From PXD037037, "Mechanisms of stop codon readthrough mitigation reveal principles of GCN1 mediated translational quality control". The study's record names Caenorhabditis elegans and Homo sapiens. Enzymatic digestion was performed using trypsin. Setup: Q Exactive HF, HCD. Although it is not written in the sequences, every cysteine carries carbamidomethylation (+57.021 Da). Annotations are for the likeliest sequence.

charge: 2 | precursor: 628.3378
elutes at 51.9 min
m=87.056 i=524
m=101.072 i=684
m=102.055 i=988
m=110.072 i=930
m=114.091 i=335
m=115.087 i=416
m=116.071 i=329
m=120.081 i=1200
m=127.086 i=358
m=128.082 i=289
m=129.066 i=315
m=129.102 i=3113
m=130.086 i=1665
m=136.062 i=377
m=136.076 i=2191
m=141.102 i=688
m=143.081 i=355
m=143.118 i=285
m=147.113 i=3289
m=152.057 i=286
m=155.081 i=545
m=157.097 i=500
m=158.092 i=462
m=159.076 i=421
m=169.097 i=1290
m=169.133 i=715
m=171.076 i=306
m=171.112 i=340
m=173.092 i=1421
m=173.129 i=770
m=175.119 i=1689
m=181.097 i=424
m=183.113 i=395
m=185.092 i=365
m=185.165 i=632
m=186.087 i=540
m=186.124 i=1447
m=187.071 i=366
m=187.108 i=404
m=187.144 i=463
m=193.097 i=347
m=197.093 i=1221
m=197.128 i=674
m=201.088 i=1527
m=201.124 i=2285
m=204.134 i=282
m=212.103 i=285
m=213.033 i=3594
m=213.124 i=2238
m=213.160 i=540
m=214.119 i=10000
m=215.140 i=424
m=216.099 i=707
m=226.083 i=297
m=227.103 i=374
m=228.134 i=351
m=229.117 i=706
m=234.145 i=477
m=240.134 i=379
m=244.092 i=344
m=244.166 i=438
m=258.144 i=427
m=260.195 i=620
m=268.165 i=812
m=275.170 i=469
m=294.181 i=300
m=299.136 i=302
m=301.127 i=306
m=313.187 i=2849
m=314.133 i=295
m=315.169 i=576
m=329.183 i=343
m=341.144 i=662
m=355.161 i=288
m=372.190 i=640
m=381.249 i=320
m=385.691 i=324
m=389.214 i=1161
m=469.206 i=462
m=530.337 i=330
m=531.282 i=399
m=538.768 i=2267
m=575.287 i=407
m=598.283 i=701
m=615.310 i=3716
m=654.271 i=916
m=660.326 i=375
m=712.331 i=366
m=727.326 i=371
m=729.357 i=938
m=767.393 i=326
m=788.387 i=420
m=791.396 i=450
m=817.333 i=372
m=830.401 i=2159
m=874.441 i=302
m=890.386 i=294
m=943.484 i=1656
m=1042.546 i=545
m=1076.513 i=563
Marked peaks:
147.113  y1 +K
275.170  y2 +Q
389.214  y3 +N
615.310  y5 +PE
729.357  y6 +N
830.401  y7 +T
943.484  y8 +L
1042.546  y9 +V
214.119  b2 +VN
313.187  b3 +V
129.102  y1-H2O
130.086  y1-NH3
258.144  y2-NH3
372.190  y3-NH3
598.283  y5-NH3
712.331  y6-NH3
197.093  b2-NH3
186.124  a2
329.183  int(LTN)
341.144  int(NPE)
469.206  int(PENQ)
87.056  imm. N
101.072  imm. Q
102.055  imm. E
Peptide call: VNVLTNPENQK
Estimated confidence: 99%
Modifications: none
Molecular formula: C53H90N16O19
Theoretical neutral mass: 1254.6568 Da
Intensity explained: 45%
Bonds covered: 8 of 10
Observed mass: 1254.661 Da
Order taken from the database: V1-N2, P7-E8